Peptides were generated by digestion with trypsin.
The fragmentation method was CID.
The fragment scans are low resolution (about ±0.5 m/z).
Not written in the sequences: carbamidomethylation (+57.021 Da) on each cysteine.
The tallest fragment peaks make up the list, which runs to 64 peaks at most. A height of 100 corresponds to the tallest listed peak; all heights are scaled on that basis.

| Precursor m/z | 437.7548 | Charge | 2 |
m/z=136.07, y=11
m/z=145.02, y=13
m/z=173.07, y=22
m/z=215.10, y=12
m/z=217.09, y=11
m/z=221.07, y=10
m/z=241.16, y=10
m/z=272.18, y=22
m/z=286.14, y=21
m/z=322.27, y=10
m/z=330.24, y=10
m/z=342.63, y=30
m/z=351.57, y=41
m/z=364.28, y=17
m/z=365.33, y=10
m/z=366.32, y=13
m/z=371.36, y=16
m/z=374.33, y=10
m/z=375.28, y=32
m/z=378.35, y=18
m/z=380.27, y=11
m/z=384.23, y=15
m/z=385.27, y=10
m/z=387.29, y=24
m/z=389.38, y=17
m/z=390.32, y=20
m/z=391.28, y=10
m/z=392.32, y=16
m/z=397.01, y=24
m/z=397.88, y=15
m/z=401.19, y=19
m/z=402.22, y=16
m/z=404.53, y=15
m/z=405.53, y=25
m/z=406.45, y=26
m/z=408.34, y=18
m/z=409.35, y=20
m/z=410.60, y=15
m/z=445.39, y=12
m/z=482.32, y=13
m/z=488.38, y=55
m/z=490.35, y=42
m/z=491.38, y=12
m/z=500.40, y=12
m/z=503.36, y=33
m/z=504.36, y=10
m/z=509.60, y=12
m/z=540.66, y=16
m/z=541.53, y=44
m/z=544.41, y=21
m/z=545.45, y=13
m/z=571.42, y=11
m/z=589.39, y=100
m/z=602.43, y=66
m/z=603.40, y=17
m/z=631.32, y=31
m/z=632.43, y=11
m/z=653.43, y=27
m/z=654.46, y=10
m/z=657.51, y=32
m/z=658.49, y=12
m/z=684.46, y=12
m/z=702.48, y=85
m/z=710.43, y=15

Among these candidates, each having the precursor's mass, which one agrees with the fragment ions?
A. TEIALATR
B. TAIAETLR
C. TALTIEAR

C
Matched b and y ion counts: 2 for A, 7 for B and 9 for C.

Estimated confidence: very strong
Identified fragments: b2 = 173.07; b3 = 286.14; y3 = 375.28; b4 = 387.29; b5-H2O = 482.32; y4 = 488.38; b5 = 500.40; y5-H2O = 571.42; y5 = 589.39; y6-H2O = 684.46; y6 = 702.48